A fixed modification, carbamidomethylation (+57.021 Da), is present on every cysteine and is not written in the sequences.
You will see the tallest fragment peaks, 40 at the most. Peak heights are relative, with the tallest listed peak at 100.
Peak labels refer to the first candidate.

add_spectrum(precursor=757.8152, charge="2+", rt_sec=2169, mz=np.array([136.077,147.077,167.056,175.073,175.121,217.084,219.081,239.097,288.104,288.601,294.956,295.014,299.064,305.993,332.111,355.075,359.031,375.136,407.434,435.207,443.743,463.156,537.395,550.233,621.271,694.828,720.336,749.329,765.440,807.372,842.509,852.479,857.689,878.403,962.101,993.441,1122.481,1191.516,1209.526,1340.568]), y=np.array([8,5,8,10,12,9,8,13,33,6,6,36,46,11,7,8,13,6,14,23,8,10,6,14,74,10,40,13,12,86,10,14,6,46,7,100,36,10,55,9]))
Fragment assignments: 175.121: y1+; 435.207: y3+; 550.233: y4+; 621.271: y5+; 720.336: y6+; 807.372: y7+; 878.403: y8+; 993.441: y9+; 1122.481: y10+; 1209.526: y11+; 1340.568: y12+; 175.073: b2+; 1191.516: y11-H2O+; 288.104: b3-H2O+; 375.136: b4-H2O+; 147.077: a2+; 217.084: internal-SE; 219.081: internal-SM; 332.111: internal-SED; 463.156: internal-MSED
First choice: SSMSEDASVADMER [0.99]
Formula: C57H95N17O27S2; Monoisotopic mass: 1513.6025 Da; Precursor error: +8.8 ppm; Cleavages seen: 11 of 13; Protein match: Protein Mis18-alpha (MIS18A, Q9NYP9); Taxon: Homo sapiens

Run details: The specimen is from Homo sapiens. The peptide ions were fragmented by HCD.